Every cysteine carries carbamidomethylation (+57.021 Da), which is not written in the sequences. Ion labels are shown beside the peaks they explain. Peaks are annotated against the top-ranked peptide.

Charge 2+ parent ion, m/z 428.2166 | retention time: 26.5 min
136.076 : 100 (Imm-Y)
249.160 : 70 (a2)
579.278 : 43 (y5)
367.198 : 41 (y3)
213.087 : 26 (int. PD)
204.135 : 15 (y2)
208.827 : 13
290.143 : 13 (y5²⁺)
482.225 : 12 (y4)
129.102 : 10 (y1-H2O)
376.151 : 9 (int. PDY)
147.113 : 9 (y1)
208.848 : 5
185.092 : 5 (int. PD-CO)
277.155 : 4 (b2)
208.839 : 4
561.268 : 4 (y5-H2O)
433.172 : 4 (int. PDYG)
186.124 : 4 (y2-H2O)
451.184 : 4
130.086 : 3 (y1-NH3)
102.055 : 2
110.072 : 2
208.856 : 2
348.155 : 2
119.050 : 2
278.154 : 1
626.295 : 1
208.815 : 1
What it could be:
1) YIPDYGK	very strong, 99%
Modified residues: none; Molecular formula: C41H58N8O12; Calculated monoisotopic mass: 854.4174 Da; Cleavages seen: 5 of 6; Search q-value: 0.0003

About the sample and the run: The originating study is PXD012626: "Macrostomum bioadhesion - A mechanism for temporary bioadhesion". The sample was sourced from Macrostomum lignano. Sample conditions: strain: DV1; material: tail tissue; extract: deglycosylated. Proteins were cut into peptides with trypsin. Spectra from Q Exactive, fragmentation method HCD.